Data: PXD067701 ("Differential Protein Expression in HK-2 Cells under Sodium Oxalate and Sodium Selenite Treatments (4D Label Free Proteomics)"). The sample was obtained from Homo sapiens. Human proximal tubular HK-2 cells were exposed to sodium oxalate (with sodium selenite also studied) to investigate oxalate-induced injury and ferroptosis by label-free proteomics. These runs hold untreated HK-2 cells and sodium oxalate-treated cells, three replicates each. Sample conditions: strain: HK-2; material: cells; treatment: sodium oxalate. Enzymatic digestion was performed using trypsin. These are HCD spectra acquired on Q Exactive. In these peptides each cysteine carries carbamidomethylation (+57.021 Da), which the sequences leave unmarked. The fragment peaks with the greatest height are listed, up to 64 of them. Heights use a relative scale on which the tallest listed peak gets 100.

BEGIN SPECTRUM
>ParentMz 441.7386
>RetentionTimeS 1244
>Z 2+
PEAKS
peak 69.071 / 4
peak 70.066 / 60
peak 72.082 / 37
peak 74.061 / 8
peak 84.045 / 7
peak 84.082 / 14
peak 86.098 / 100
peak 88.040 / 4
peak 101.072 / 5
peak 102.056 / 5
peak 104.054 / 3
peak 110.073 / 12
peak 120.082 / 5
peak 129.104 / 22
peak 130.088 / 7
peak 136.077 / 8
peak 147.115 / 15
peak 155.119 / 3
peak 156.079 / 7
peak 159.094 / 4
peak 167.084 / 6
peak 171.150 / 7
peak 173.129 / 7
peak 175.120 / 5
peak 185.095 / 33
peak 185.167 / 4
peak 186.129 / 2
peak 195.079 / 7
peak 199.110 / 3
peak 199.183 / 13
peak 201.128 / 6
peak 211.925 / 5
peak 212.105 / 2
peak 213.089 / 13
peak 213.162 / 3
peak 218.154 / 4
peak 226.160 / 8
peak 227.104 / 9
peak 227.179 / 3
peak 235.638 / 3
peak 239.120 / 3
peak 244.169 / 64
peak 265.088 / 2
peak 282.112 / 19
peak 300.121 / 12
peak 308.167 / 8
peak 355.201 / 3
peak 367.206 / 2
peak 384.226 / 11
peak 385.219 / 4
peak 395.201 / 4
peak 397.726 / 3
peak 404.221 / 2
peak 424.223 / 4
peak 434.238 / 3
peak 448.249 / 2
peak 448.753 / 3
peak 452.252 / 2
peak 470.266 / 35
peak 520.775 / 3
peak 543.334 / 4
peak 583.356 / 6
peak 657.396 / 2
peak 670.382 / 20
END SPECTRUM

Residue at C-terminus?
K, lysine.

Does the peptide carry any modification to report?
No, there is none to report.

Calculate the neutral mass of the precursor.
881.463 Da, obtained as 2 × (m/z − 1.00728).

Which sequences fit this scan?
#1 DPSLPEPK (confidence 99%)

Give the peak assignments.
86.098,L/I immonium
244.169,y2
70.066,P immonium
470.266,y4
185.095,a2
129.104,y1-H2O
670.382,y6
282.112,b3-H2O
147.115,y1
84.082,K-NH3 immonium
213.089,b2
300.121,b3
384.226,y7++
227.104,internal PE
226.160,y2-H2O
84.045,E-H2O immonium
130.088,y1-NH3
195.079,b2-H2O
173.129,internal SL-CO
583.356,y5
201.128,internal SL
102.056,E immonium
88.040,a1
395.201,b4-H2O
355.201,y3-H2O
199.110,internal PE-CO
235.638,y4++
452.252,y4-H2O

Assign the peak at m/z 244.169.
Peak at m/z 244.169, assigned y2: the last 2 residues (PK), charge 1+.

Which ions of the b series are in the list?
b2 and b3.

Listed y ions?
y1, y2, y4, y5, y6 and y7.